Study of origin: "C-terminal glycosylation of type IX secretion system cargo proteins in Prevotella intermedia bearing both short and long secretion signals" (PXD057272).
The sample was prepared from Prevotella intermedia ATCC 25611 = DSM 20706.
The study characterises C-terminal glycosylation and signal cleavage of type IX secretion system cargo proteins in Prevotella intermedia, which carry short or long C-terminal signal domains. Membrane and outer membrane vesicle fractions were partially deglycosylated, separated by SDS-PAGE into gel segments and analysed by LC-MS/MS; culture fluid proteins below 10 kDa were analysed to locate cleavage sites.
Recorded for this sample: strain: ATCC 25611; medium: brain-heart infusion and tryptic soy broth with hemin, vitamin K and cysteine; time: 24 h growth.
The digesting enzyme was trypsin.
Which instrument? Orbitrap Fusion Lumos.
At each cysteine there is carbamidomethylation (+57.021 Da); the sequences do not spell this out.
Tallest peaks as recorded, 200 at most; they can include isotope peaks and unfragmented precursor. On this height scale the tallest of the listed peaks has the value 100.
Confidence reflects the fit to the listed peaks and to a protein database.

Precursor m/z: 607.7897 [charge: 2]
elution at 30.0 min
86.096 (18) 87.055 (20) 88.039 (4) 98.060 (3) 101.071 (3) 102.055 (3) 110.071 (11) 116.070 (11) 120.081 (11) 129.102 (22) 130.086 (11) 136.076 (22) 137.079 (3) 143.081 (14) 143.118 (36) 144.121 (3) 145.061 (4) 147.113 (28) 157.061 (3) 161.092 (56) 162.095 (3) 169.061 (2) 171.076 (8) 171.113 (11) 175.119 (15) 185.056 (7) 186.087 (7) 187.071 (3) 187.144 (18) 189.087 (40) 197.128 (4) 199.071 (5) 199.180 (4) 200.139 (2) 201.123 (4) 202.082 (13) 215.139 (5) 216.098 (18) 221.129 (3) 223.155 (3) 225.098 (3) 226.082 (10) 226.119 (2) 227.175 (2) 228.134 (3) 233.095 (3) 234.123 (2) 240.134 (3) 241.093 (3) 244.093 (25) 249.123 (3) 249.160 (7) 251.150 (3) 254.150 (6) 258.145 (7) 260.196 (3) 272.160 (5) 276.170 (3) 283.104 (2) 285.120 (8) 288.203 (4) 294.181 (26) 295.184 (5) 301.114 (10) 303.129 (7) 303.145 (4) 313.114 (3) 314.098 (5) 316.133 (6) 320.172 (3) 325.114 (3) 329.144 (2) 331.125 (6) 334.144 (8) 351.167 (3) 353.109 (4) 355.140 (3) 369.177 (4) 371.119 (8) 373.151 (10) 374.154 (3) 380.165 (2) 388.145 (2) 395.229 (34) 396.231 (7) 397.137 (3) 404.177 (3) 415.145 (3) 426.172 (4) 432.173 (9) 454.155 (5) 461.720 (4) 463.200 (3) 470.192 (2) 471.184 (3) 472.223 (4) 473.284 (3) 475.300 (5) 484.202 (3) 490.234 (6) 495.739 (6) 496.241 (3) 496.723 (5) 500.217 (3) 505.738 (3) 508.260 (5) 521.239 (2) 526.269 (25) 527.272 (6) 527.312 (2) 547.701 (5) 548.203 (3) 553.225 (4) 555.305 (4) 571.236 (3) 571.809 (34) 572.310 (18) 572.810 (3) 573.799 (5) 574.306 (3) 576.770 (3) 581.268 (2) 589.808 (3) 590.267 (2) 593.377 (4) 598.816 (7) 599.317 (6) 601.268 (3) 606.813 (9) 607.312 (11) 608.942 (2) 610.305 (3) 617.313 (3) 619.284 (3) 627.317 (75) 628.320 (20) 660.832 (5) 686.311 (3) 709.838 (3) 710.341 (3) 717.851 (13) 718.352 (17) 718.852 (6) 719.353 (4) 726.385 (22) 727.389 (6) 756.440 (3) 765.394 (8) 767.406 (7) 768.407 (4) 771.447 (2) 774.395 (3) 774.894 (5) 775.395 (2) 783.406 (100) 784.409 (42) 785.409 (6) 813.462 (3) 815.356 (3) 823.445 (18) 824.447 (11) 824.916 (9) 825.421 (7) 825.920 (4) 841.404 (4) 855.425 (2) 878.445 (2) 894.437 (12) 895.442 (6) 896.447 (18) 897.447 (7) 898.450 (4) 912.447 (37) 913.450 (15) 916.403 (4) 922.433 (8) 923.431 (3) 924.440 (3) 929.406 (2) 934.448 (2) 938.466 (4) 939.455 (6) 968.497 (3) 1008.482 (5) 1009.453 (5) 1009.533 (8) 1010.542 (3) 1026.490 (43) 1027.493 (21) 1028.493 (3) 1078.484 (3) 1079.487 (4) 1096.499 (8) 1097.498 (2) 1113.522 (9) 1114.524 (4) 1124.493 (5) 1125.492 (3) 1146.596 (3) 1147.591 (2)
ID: TSNEGVTMTFK, 99%
Modifications: none; Molecular formula: C51H83N13O19S; Precursor mass error: -0.0 ppm; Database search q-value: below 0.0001; Precursor neutral mass: 1213.565 Da; Stretches of unproven order: none
Identified fragments: 147.11 is y1 +K, 294.18 is y2 +F, 395.23 is y3 +T, 526.27 is y4 +M, 627.32 is y5 +T, 726.39 is y6 +V, 783.41 is y7 +G, 912.45 is y8 +E, 1026.49 is y9 +N, 1113.52 is y10 +S, 189.09 is b2 +TS, 303.13 is b3 +N, 432.17 is b4 +E, 129.10 is y1-H2O, 130.09 is y1-NH3, 276.17 is y2-H2O, 508.26 is y4-H2O, 765.39 is y7-H2O, 894.44 is y8-H2O, 1008.48 is y9-H2O, 1096.50 is y10-NH3, 171.08 is b2-H2O, 285.12 is b3-H2O, 415.15 is b4-NH3, 471.18 is b5-H2O, 571.24 is b6-NH3, 161.09 is a2, 404.18 is a4, 169.06 is int. EG-H2O, 187.07 is int. EG, 201.12 is int. VT, 202.08 is int. SN, 216.10 is int. NE-CO, 221.13 is int. TF-CO, 226.08 is int. NE-H2O, 233.10 is int. TM, 240.13 is int. GVT-H2O, 244.09 is int. NE, 249.12 is int. TF, 258.15 is int. GVT, 283.10 is int. NEG-H2O, 301.11 is int. NEG, 313.11 is int. SNE-H2O, 316.13 is int. TMT-H2O, 331.13 is int. SNE, 334.14 is int. TMT, 380.17 is int. MTF, 388.15 is int. SNEG, 87.06 is imm(N), 102.06 is imm(E), 120.08 is imm(F), 162.10 is a2 M+1, 295.18 is y2 M+1, 396.23 is y3 M+1, 527.27 is y4 M+1, 628.32 is y5 M+1, 727.39 is y6 M+1, 784.41 is y7 M+1, 785.41 is y7 M+2, 895.44 is y8-H2O M+1, 913.45 is y8 M+1, 1027.49 is y9 M+1, 1028.49 is y9 M+2, 1097.50 is y10-NH3 M+1, 1114.52 is y10 M+1
Another precursor seems to contribute: GITINSSHIEYETAKR, charge 3, m/z 606.98; its peaks: 171.11 is b2, 175.12 is y1, 272.16 is b3, 475.30 is y4, 767.41 is y6, 896.45 is y7, 1009.53 is y8, 1146.60 is y9